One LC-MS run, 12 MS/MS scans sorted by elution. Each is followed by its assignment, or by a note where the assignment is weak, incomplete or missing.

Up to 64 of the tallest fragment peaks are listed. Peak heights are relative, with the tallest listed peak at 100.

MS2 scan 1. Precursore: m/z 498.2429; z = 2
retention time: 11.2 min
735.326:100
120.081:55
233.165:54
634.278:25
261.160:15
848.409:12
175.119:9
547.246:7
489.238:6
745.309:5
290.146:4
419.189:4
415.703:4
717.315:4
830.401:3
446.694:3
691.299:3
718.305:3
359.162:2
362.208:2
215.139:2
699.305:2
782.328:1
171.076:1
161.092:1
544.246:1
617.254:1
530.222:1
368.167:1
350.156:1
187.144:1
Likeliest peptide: FLTSQEDR
Reliability: firm, 99%
Error: -0.7 ppm
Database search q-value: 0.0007
Precursor neutral mass: 994.471 Da
Order taken from the database: none
Annotated peaks: 175.119: y1, 290.146: y2, 419.189: y3, 547.246: y4, 634.278: y5, 735.326: y6, 368.167: y6^2, 848.409: y7, 261.160: b2, 362.208: b3, 530.222: y4-17, 617.254: y5-17, 717.315: y6-18, 718.305: y6-17, 359.162: y6-18^2, 830.401: y7-18, 415.703: y7-18^2, 233.165: a2, 489.238: p-18^2, 187.144: int(LT-28), 215.139: int(LT), 120.081: imm(F)

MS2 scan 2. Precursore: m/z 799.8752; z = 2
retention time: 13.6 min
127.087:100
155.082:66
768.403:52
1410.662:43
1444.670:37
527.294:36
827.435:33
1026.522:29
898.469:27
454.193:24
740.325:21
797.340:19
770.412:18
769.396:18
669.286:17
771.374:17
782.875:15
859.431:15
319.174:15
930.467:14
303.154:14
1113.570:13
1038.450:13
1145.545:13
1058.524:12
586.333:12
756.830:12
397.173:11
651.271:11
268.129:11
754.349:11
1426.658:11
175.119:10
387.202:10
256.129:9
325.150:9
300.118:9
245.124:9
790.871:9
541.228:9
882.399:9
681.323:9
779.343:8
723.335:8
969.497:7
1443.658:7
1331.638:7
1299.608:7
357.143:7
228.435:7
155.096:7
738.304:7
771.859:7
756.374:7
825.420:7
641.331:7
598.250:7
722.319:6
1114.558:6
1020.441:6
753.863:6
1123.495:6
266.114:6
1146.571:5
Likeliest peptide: GPP(+15.99)GESGAAGP(+15.99)SGP(+15.99)IGSR
Reliability: fair, 75%
Precursor neutral mass: 1597.736 Da
Annotated peaks: 175.119: y1, 319.174: y3, 859.431: y9, 930.467: y10, 1058.524: y12, 1145.545: y13, 1331.638: y15, 1444.670: y16, 771.374: y17^2, 155.082: b2, 268.129: b3, 325.150: b4, 454.193: b5, 541.228: b6, 598.250: b7, 669.286: b8, 740.325: b9, 797.340: b10, 245.124: y2-17, 527.294: y5-18, 1426.658: y16-18, 651.271: b8-18, 722.319: b9-18, 779.343: b10-18, 127.087: a2, 790.871: p-18^2, 300.118: int(P(+15.99)GE), 397.173: int(PP(+15.99)GE)

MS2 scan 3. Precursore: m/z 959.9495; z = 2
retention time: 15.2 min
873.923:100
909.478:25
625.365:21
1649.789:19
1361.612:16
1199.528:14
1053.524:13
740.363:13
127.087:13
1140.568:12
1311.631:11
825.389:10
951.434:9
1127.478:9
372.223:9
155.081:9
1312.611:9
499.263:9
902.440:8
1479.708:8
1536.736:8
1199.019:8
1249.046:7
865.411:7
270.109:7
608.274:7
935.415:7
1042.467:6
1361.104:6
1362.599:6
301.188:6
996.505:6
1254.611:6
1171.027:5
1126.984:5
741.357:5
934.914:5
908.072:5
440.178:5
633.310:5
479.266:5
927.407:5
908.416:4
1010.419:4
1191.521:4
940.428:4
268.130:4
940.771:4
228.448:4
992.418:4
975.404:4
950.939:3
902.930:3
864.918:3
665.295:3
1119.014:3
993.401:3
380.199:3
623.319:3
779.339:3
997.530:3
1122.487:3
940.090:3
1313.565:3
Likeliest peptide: DGPP(+15.99)GPAGNSGSP(+15.99)GNPGVAGPK
Reliability: fair, 75%
Precursor neutral mass: 1917.884 Da
Annotated peaks: 301.188: y3, 372.223: y4, 625.365: y7, 909.478: y10, 996.505: y11, 1053.524: y12, 1140.568: y13, 1254.611: y14, 1311.631: y15, 1479.708: y17, 740.363: y17^2, 1536.736: y18, 1649.789: y19, 825.389: y19^2, 873.923: y20^2, 902.440: y21^2, 270.109: b3, 440.178: b5, 608.274: b7, 665.295: b8, 779.339: b9, 1010.419: b12, 864.918: y20-18^2, 865.411: y20-17^2, 992.418: b12-18, 993.401: b12-17, 950.939: p-18^2, 951.434: p-17^2, 127.087: int(GP-28), 155.081: int(GP), 268.130: int(GPP(+15.99))

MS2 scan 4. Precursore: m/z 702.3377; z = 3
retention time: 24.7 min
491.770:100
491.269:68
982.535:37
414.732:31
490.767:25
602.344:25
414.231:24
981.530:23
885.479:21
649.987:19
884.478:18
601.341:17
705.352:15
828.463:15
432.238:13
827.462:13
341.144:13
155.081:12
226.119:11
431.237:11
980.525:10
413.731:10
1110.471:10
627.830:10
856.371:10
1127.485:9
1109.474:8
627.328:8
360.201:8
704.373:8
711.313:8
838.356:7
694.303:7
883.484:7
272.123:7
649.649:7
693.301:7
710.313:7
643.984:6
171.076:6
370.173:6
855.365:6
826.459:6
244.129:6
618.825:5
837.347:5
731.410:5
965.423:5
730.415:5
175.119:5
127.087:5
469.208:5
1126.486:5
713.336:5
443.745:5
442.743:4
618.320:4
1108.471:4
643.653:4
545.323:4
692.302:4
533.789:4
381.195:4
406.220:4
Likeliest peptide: GSPGADGPAGSP(+15.99)GTPGPQGIAGQR
Reliability: tentative, 40%
Precursor neutral mass: 2103.991 Da
Annotated peaks: 175.119: y1, 360.201: y3, 431.237: y4, 601.341: y6, 826.459: y8, 413.731: y8^2, 883.484: y9, 980.525: y10, 490.767: y10^2, 370.173: b5, 710.313: b9, 692.302: b9-18

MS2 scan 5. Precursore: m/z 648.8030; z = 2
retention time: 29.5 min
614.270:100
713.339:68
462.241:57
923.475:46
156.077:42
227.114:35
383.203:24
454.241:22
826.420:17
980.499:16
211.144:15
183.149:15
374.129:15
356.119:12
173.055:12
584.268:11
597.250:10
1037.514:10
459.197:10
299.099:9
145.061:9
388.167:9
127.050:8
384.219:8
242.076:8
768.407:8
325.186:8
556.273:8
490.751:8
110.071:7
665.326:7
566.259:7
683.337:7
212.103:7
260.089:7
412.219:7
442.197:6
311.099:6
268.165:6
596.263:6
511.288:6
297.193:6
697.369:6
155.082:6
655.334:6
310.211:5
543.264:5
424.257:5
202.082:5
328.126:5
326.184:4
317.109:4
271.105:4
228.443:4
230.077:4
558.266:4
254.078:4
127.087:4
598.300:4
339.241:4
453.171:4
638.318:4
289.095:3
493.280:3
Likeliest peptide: GDSGGPLVC(+57.02)AGVAH
Reliability: firm, 99%
Error: -1.1 ppm
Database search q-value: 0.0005
Precursor neutral mass: 1295.591 Da
Order taken from the database: G1-D2
Annotated peaks: 156.077: y1, 227.114: y2, 326.184: y3, 383.203: y4, 454.241: y5, 614.270: y6, 713.339: y7, 826.420: y8, 923.475: y9, 462.241: y9^2, 980.499: y10, 490.751: y10^2, 1037.514: y11, 173.055: b2, 260.089: b3, 317.109: b4, 374.129: b5, 584.268: b7, 683.337: b8, 242.076: b3-18, 299.099: b4-18, 356.119: b5-18, 453.171: b6-18, 566.259: b7-18, 665.326: b8-18, 145.061: a2, 556.273: a7, 127.087: int(GP-28), 155.082: int(GP), 183.149: int(PL-28), 202.082: int(SGG), 211.144: int(PL), 212.103: int(GGP), 268.165: int(GPL), 289.095: int(C(+57.02)AG), 310.211: int(PLV), 325.186: int(GGPL), 388.167: int(VC(+57.02)AG), 598.300: int(PLVC(+57.02)AG), 110.071: imm(H)

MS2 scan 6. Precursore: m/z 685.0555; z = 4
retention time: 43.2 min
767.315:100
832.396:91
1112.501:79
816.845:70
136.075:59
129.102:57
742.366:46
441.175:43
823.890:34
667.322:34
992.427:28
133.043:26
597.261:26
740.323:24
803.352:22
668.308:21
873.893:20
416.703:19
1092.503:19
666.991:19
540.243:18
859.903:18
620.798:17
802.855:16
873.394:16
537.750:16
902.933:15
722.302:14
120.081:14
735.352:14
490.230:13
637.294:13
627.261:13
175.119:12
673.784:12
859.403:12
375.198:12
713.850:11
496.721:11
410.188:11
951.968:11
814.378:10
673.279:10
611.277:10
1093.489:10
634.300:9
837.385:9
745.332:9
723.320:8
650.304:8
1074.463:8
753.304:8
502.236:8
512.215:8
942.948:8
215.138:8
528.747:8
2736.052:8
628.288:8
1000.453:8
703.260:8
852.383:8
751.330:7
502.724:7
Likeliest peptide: KPPDAGGC(+57.02)VHGDGD(-18.01)MGVLC(+57.02)PTGC(+57.02)ELR
Reliability: speculative, 20%
Not ruled out: KPPD(-18.01)AGGC(+57.02)VHGDGDMGVLC(+57.02)PTGC(+57.02)ELR - speculative, 10%; KPPDAGGC(+57.02)VHGD(-18.01)GDMGVLC(+57.02)PTGC(+57.02)ELR - speculative, 10%
Localization is not certain.
Precursor neutral mass: 2736.193 Da
Annotated peaks, assuming the first: 175.119: y1, 634.300: y5, 735.352: y6, 832.396: y7, 416.703: y7^2, 992.427: y8, 496.721: y8^2, 745.332: y13^2, 673.279: b14^2, 767.315: b16^2, 816.845: b17^2, 873.394: b18^2, 814.378: y7-18, 133.043: imm(C(cam)), 673.784: b14^2 iso1, 873.893: b18^2 iso1

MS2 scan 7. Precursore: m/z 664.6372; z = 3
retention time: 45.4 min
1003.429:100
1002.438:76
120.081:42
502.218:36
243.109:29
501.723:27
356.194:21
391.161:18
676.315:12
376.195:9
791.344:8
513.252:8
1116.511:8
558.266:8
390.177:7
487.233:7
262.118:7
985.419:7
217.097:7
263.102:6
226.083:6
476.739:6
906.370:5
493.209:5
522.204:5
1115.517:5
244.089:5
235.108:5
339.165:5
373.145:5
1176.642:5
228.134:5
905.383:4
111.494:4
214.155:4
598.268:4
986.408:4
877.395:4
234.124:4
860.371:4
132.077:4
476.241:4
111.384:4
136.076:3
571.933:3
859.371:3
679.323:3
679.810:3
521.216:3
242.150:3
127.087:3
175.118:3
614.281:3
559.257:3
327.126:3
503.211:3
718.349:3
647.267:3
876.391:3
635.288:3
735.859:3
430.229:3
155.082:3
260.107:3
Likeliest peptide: FN(+0.98)QMLNQIPNDYHSNR
Reliability: good, 90%
Error: -2.9 ppm
Precursor neutral mass: 1990.890 Da
Order taken from the database: F1-N2, N6-Q7, S14-N15
Annotated peaks: 175.118: y1, 376.195: y3, 513.252: y4, 676.315: y5, 791.344: y6, 905.383: y7, 1002.438: y8, 501.723: y8^2, 1115.517: y9, 558.266: y9^2, 679.323: y11^2, 735.859: y12^2, 263.102: b2, 391.161: b3, 522.204: b4, 635.288: b5, 877.395: b7, 985.419: y8-17, 493.209: y8-17^2, 373.145: b3-18, 859.371: b7-18, 860.371: b7-17, 235.108: a2, 214.155: int(QI-28), 228.134: int(LN), 242.150: int(QI), 243.109: int(NQ), 260.107: int(QM), 356.194: int(LNQ), 487.233: int(QMLN), 120.081: imm(F), 136.076: imm(Y)

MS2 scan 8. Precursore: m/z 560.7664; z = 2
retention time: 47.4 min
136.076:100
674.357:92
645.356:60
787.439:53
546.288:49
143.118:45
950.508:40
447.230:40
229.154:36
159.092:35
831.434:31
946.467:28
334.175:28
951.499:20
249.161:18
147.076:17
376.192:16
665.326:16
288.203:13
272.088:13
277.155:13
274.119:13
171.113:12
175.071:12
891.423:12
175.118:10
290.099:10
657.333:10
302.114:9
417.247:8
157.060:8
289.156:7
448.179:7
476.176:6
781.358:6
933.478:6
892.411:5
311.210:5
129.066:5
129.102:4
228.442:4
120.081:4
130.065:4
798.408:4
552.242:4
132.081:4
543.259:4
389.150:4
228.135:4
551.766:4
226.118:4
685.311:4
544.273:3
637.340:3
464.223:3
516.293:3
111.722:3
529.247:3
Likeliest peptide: SSDWVEELR
Reliability: firm, 99%
Error: -1.3 ppm
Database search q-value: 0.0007
Precursor neutral mass: 1119.518 Da
Order taken from the database: none
Annotated peaks: 175.118: y1, 288.203: y2, 417.247: y3, 546.288: y4, 645.356: y5, 831.434: y6, 946.467: y7, 175.071: b2, 290.099: b3, 476.176: b4, 157.060: b2-18, 272.088: b3-18, 147.076: a2, 448.179: a4, 551.766: p-18^2, 159.092: imm(W)

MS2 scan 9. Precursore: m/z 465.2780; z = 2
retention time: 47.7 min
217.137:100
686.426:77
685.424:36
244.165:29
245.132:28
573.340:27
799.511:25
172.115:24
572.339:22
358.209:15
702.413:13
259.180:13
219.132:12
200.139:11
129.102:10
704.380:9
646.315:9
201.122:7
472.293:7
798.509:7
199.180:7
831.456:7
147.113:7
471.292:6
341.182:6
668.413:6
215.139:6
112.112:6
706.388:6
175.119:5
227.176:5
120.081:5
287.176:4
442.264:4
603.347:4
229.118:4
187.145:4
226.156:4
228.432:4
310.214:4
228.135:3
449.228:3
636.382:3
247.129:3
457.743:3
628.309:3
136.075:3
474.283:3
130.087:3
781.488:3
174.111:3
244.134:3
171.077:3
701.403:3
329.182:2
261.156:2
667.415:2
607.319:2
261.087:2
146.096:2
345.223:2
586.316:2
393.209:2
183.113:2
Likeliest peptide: MLLTINPK
Reliability: firm, 99%
Error: -0.1 ppm
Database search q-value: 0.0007
Precursor neutral mass: 928.541 Da
Order taken from the database: L3-T4, I5-N6
Annotated peaks: 147.113: y1, 244.165: y2, 471.292: y4, 685.424: y6, 798.509: y7, 245.132: b2, 129.102: y1-18, 130.087: y1-17, 226.156: y2-18, 341.182: y3-17, 667.415: y6-18, 781.488: y7-17, 217.137: a2, 187.145: int(LT-28), 199.180: int(LL-28), 200.139: int(IN-28), 215.139: int(LT), 227.176: int(LL), 228.135: int(IN), 329.182: int(TIN), 442.264: int(LTIN)

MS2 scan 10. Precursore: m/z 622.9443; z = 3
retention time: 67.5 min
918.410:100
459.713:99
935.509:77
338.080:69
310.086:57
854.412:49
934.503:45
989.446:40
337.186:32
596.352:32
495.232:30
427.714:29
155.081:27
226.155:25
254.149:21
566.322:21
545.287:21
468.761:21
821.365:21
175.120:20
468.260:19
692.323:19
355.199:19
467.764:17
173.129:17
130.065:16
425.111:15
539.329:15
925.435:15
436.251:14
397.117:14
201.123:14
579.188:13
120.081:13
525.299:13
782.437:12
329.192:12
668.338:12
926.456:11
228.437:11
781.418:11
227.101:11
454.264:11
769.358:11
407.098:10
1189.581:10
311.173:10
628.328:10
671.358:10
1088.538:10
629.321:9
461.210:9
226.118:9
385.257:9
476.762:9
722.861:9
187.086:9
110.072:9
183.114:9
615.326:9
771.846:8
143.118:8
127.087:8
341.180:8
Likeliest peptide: C(+47.98)WSPGVTVAPEM(+15.99)C(+57.02)PIR
Reliability: good, 85%
Error: +0.0 ppm
Precursor neutral mass: 1865.811 Da
Order taken from the database: C1-W2, P4-G5, P14-I15
Annotated peaks: 175.120: y1, 385.257: y3, 545.287: y4, 692.323: y5, 821.365: y6, 918.410: y7, 459.713: y7^2, 989.446: y8, 495.232: y8^2, 1088.538: y9, 1189.581: y10, 338.080: b2, 425.111: b3, 579.188: b5, 628.328: y5-64, 427.714: y7-64^2, 407.098: b3-18, 310.086: a2, 397.117: a3, 127.087: int(PG-28), 155.081: int(PG), 173.129: int(VT-28), 183.114: int(VT-18), 201.123: int(VT), 227.101: int(PE), 254.149: int(PGV), 341.180: int(SPGV), 355.199: int(PGVT), 454.264: int(PGVTV)

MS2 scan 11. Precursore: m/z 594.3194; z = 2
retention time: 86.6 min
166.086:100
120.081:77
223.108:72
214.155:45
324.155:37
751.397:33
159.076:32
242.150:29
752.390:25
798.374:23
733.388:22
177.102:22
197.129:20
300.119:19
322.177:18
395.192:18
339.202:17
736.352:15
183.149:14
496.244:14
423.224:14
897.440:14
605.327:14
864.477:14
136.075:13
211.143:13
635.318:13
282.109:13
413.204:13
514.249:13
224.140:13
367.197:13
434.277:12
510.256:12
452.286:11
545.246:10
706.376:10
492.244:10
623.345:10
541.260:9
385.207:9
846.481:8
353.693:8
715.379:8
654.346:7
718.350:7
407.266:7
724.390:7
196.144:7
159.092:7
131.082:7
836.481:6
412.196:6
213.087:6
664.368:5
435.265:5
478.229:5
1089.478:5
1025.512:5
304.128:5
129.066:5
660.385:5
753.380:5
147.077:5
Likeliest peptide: QLPLPDSITGF
Reliability: firm, 99%
Error: +0.7 ppm
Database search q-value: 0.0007
Precursor neutral mass: 1186.624 Da
Order taken from the database: Q1-L2, P5-D6
Annotated peaks: 166.086: y1, 223.108: y2, 324.155: y3, 736.352: y7, 242.150: b2, 339.202: b3, 452.286: b4, 664.368: b6, 751.397: b7, 864.477: b8, 224.140: b2-18, 322.177: b3-17, 434.277: b4-18, 733.388: b7-18, 214.155: a2, 131.082: int(TG-28), 159.076: int(TG), 183.149: int(LP-28), 211.143: int(LP), 213.087: int(PD), 282.109: int(PDS-18), 300.119: int(PDS), 413.204: int(LPDS), 423.224: int(PLPD), 510.256: int(PLPDS), 514.249: int(PDSIT), 120.081: imm(F)

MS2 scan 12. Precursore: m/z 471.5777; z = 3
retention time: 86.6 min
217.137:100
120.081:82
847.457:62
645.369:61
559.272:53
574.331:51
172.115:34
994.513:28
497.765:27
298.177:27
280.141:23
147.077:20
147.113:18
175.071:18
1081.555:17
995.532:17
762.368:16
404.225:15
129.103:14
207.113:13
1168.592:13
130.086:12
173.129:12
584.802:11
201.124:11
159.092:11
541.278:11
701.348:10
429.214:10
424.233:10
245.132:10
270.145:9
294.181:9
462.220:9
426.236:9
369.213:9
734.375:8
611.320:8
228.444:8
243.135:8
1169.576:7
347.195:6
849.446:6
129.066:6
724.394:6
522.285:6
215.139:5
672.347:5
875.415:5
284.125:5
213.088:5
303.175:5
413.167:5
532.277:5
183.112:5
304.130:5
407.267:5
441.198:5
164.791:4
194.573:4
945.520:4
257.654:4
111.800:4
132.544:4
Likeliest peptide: MLSSFLT(-18.01)EDLFK
Reliability: tentative, 60%
Not ruled out: MLSSFLTE(-18.01)DLFK - speculative, 25%; MLSSFLTED(-18.01)LFK - speculative, 5%
Localization is not certain.
Precursor neutral mass: 1411.711 Da
Annotated peaks, assuming the first: 147.113: y1, 294.181: y2, 407.267: y3, 522.285: y4, 734.375: y6, 847.457: y7, 424.233: y7^2, 994.513: y8, 497.765: y8^2, 1081.555: y9, 541.278: y9^2, 1168.592: y10, 584.802: y10^2, 245.132: b2, 129.103: y1-18, 130.086: y1-17, 532.277: y9-18^2, 217.137: a2, 147.077: int(SS-28), 173.129: int(LS-28), 175.071: int(SS), 183.112: int(LS-18), 201.124: int(LS), 213.088: int(T(-18.01)E), 441.198: int(LT(-18.01)ED), 120.081: imm(F)

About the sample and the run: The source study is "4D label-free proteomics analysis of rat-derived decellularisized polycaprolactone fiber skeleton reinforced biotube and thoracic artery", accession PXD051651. Sampled organism(s): Rattus norvegicus. The study profiles the proteins in two decellularized rat-derived scaffolds to judge their capacity to induce vascular regeneration as vascular grafts. It compares a decellularized polycaprolactone fiber skeleton reinforced biotube with decellularized thoracic artery using label-free proteomics. Sample conditions: material: decellularized polycaprolactone fiber reinforced biotube. Proteolytic enzyme: trypsin. The measurements used Orbitrap Fusion as the mass spectrometer and HCD for fragmentation.